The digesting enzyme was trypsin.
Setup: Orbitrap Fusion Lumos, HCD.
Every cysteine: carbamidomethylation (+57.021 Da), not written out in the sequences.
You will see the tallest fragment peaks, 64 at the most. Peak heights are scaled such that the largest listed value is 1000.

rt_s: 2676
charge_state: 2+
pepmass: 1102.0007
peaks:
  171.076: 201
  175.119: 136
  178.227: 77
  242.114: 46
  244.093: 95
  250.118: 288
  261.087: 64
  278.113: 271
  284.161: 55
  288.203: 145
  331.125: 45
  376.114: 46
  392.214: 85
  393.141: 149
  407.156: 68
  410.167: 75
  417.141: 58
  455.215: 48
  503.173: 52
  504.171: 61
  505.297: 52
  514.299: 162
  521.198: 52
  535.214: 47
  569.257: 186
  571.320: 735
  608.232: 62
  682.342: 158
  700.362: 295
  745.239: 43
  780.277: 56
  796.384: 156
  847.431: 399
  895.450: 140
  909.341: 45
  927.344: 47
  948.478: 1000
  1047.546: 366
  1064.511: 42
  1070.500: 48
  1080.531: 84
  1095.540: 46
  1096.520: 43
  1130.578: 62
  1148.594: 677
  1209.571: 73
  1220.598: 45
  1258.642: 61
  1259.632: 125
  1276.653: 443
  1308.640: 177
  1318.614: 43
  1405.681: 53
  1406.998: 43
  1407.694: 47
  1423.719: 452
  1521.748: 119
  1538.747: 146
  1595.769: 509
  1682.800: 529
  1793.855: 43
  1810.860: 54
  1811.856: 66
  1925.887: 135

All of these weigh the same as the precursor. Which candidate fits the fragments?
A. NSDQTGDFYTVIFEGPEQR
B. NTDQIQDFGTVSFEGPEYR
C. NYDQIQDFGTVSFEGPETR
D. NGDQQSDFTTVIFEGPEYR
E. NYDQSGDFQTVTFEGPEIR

Chosen: E (NYDQSGDFQTVTFEGPEIR). Matching b and y ions: 1 for A, 2 for B, 7 for C, 1 for D and 22 for E.

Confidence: almost certain
Fragment ions: 175.119: y(1); 244.093: int. DQ; 250.118: a(2); 261.087: b(2)-NH3; 278.113: b(2); 288.203: y(2); 331.125: int. DQS; 376.114: b(3)-NH3; 393.141: b(3); 407.156: int. YDQ; 504.171: b(4)-NH3; 514.299: y(4); 521.198: b(4); 571.320: y(5); 608.232: b(5); 700.362: y(6); 780.277: b(7); 847.431: y(7); 909.341: b(8)-H2O; 927.344: b(8); 948.478: y(8); 1047.546: y(9); 1130.578: y(10)-H2O; 1148.594: y(10); 1258.642: y(11)-H2O; 1259.632: y(11)-NH3; 1276.653: y(11); 1423.719: y(12); 1538.747: y(13); 1595.769: y(14); 1682.800: y(15); 1810.860: y(16); 1811.856: y(16) isotope; 1925.887: y(17)